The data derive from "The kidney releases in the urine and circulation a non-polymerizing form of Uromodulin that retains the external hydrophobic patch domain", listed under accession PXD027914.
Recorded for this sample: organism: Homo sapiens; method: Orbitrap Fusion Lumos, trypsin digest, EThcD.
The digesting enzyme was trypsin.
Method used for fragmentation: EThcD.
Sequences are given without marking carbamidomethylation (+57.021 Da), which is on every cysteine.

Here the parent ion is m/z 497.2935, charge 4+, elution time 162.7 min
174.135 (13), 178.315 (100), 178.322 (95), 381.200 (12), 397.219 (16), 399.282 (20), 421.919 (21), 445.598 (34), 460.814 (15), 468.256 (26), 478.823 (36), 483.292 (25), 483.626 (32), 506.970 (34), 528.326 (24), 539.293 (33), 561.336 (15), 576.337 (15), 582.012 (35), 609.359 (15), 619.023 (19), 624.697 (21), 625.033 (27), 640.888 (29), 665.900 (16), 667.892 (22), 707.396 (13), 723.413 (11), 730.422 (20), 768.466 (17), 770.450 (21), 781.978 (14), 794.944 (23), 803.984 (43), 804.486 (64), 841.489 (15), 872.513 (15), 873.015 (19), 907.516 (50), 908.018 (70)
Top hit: RKPEELALAIAAAIAAHAGL
ID confidence: weak, 50%
Other candidates: RKPEELALAIAAAIAAHAGI, weak, 50%
Neutral mass: 1985.145 Da
Fragment assignments (best match):
m/z 174.14: c1
m/z 381.20: z4
m/z 397.22: y4
m/z 399.28: c3
m/z 421.92: b12+++
m/z 445.60: b13+++
m/z 468.26: y5
m/z 483.29: b14+++
m/z 483.63: b14+++ M+1
m/z 506.97: b15+++
m/z 528.33: c4
m/z 539.29: y6
m/z 561.34: b10++
m/z 576.34: b17+++
m/z 582.01: c17+++
m/z 609.36: z14++
m/z 619.02: b19+++
m/z 624.70: c19+++
m/z 625.03: c19+++ M+1
m/z 640.89: c12++
m/z 665.90: z15++
m/z 667.89: b13++
m/z 707.40: z8
m/z 723.41: y8
m/z 730.42: z16++
m/z 768.47: c15++
m/z 770.45: c6
m/z 794.94: z17++
m/z 803.98: c16++
m/z 804.49: c16++ M+1
m/z 841.49: c7
m/z 872.51: c17++
m/z 873.02: c17++ M+1
m/z 907.52: z19++
m/z 908.02: z19++ M+1